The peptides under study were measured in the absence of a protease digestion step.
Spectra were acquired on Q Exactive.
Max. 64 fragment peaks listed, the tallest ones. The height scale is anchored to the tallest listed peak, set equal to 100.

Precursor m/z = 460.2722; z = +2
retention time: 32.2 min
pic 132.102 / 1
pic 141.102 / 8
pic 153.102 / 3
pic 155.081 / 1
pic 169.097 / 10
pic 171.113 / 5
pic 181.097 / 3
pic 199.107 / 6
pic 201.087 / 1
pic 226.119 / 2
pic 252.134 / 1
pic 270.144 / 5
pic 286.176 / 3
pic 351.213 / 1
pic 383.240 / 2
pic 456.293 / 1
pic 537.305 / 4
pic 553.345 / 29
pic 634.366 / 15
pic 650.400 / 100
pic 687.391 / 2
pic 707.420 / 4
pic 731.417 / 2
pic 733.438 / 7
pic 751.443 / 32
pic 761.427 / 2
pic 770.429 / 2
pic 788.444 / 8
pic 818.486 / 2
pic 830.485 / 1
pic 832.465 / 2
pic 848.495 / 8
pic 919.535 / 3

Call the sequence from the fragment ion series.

Precursor neutral mass is 918.530 Da (m/z 460.2722, charge state 2+).

y series | from C-terminus | start H2O + H+ (19.018):
y1 132.102: +113.084 = L/I
y? 456.293: +324.191 = an unresolved gap
y? 553.345: +97.052 = P
y? 650.400: +97.055 = P
y? 751.443: +101.043 = T
y? 848.495: +97.052 = P
Mass difference, last y ion to MH+: 71.04 = A

b fragments, read from the N-terminus, starting with one proton (1.007):
b2 169.097: +168.090 = a gap that may be A + P (this step gives no order)
b3 270.144: +101.047 = T
b? 788.444: +518.300 = an unresolved gap
Remainder from the last b ion to MH+ minus water: 113.08 = L/I

These steps get as far as APTPP{324.191}L, leaving the gaps open. L is written for L/I.

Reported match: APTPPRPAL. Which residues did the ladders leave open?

324.191: RPA, 324.191 by calculation
Total: 918.529 Da calculated, 918.530 Da from the precursor.

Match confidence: 0.99
Fragment assignments:
132.102  y1+
456.293  y4+
553.345  y5+
650.400  y6+
751.443  y7+
848.495  y8+
169.097  b2+
270.144  b3+
788.444  b8+
733.438  y7-H2O+
830.485  y8-H2O+
252.134  b3-H2O+
770.429  b8-H2O+
141.102  a2+
919.535  parent+
171.113  internal PT-CO
181.097  internal PT-H2O
199.107  internal PT
351.213  internal PPR